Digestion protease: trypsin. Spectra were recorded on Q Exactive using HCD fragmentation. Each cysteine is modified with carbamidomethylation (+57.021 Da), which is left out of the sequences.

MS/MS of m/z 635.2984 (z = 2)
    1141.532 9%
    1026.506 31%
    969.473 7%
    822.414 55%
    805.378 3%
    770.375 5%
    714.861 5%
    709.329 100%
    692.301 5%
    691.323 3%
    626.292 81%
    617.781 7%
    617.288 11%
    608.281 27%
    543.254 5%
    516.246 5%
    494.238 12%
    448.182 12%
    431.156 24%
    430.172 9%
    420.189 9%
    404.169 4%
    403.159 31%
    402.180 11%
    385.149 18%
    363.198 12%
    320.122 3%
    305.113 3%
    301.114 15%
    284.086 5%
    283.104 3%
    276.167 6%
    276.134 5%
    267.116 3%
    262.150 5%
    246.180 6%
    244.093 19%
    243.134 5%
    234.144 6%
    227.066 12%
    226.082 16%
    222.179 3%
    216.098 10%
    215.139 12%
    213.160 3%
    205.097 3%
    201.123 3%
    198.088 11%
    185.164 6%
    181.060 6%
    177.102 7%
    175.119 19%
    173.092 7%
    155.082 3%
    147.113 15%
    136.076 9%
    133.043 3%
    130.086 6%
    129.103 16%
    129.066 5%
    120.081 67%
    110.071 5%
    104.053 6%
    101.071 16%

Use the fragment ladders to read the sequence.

The 2+ precursor at m/z 635.2984 corresponds to a neutral mass of 1268.582 Da.

The y ladder begins at 19.018 (water plus a proton) and is read from the C-terminus:
y1 175.119: +156.101 = R
y2 262.150: +87.031 = S
y3 363.198: +101.048 = T
y4 494.238: +131.040 = M
y5 608.281: +114.043 = N
y6 709.329: +101.048 = T
y7 822.414: +113.085 = L/I
y8 969.473: +147.059 = F
y9 1026.506: +57.033 = G
y10 1141.532: +115.026 = D
Remaining mass between the last y ion and MH+: 128.06 = Q

Reading from the N-terminal end, the b series starts at a proton (1.007):
b2 244.093: +243.086 = possibly D + Q, or E + N, or G + W (order not shown)
b3 301.114: +57.021 = G
b4 448.182: +147.068 = F

The sequence assigned to this spectrum is QDGFITNMTSR, and its computed mass is 1268.582 Da. These steps cannot tell L from I.

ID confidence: very high
Explained peaks:
| m/z | ion |
|---|---|
| 101.071 | a1 |
| 104.053 | imm. M |
| 120.081 | imm. F |
| 175.119 | y1 |
| 177.102 | internal GF-28 |
| 205.097 | internal GF |
| 215.139 | internal IT |
| 216.098 | a2 |
| 226.082 | b2-18 |
| 227.066 | b2-17 |
| 244.093 | b2 |
| 262.150 | y2 |
| 283.104 | b3-18 |
| 284.086 | b3-17 |
| 301.114 | b3 |
| 320.122 | internal DGF |
| 363.198 | y3 |
| 420.189 | a4 |
| 430.172 | b4-18 |
| 431.156 | b4-17 |
| 448.182 | b4 |
| 494.238 | y4 |
| 543.254 | b5-18 |
| 608.281 | y5 |
| 626.292 | p-18^2 |
| 691.323 | y6-18 |
| 692.301 | y6-17 |
| 709.329 | y6 |
| 805.378 | y7-17 |
| 822.414 | y7 |
| 969.473 | y8 |
| 1026.506 | y9 |
| 1141.532 | y10 |